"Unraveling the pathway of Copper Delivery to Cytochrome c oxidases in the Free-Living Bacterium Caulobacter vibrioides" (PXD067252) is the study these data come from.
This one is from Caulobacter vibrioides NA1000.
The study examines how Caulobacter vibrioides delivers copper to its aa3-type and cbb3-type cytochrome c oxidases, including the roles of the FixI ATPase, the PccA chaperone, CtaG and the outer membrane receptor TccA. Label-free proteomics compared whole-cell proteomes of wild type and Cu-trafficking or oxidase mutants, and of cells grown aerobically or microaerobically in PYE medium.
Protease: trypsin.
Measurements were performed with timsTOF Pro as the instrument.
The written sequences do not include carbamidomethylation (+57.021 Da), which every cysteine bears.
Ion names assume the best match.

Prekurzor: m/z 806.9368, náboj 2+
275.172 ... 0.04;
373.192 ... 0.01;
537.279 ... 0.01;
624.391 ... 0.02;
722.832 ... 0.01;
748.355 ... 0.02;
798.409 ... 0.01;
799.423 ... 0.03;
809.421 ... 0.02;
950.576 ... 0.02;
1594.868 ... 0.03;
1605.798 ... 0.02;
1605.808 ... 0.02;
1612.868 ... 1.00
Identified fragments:
y2 275.172
b6 624.391
precursor-NH3^2+ 798.409
b9 950.576
precursor 1612.868
Call: RPTVGLLNVGSEDQK (60%)